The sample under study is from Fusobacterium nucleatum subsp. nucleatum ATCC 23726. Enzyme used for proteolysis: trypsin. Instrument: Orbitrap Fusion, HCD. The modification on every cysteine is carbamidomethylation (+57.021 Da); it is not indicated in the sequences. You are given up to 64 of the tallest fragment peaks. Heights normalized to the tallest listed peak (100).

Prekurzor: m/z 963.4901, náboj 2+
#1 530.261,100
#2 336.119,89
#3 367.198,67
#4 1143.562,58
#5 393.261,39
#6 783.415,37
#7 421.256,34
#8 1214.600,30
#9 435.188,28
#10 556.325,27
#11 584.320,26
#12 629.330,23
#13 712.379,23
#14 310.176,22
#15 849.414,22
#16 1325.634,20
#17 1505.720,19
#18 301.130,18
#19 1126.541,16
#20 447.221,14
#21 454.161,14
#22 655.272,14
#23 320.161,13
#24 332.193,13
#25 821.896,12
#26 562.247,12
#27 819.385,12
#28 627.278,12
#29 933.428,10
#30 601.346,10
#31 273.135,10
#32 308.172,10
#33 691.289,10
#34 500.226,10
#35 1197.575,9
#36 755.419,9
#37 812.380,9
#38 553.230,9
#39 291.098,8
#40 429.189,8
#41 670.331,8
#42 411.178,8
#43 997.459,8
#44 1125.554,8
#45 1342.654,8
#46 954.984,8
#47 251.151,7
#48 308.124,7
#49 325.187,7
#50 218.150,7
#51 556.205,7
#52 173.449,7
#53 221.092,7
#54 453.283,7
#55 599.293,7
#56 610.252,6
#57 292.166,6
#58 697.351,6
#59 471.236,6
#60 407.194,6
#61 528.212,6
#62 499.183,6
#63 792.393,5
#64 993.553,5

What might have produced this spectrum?
LGLHYQAPLNKEDDNAK
Confidence: very high

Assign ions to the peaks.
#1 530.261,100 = n/a
#2 336.119,89 = n/a
#3 367.198,67 = n/a
#4 1143.562,58 = y10
#5 393.261,39 = a4
#6 783.415,37 = b7
#7 421.256,34 = b4
#8 1214.600,30 = y11
#9 435.188,28 = n/a
#10 556.325,27 = a5
#11 584.320,26 = b5
#12 629.330,23 = n/a
#13 712.379,23 = b6
#14 310.176,22 = n/a
#15 849.414,22 = n/a
#16 1325.634,20 = y12-NH3
#17 1505.720,19 = y13
#18 301.130,18 = n/a
#19 1126.541,16 = y10-NH3
#20 447.221,14 = y4
#21 454.161,14 = n/a
#22 655.272,14 = n/a
#23 320.161,13 = n/a
#24 332.193,13 = y3
#25 821.896,12 = y14++
#26 562.247,12 = y5
#27 819.385,12 = y7
#28 627.278,12 = n/a
#29 933.428,10 = y8
#30 601.346,10 = n/a
#31 273.135,10 = n/a
#32 308.172,10 = internal-GLH
#33 691.289,10 = y6
#34 500.226,10 = internal-HYQA
#35 1197.575,9 = y11-NH3
#36 755.419,9 = a7
#37 812.380,9 = n/a
#38 553.230,9 = n/a
#39 291.098,8 = n/a
#40 429.189,8 = internal-HYQ
#41 670.331,8 = n/a
#42 411.178,8 = n/a
#43 997.459,8 = n/a
#44 1125.554,8 = y10-H2O
#45 1342.654,8 = y12
#46 954.984,8 = precursor-NH3++
#47 251.151,7 = n/a
#48 308.124,7 = n/a
#49 325.187,7 = internal-PLN
#50 218.150,7 = y2
#51 556.205,7 = n/a
#52 173.449,7 = n/a
#53 221.092,7 = n/a
#54 453.283,7 = internal-PLNK
#55 599.293,7 = y11-NH3++
#56 610.252,6 = n/a
#57 292.166,6 = n/a
#58 697.351,6 = internal-PLNKED
#59 471.236,6 = internal-GLHY
#60 407.194,6 = n/a
#61 528.212,6 = n/a
#62 499.183,6 = n/a
#63 792.393,5 = n/a
#64 993.553,5 = b9

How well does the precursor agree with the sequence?
Calculated m/z 963.4894 implies an error of +0.7 ppm.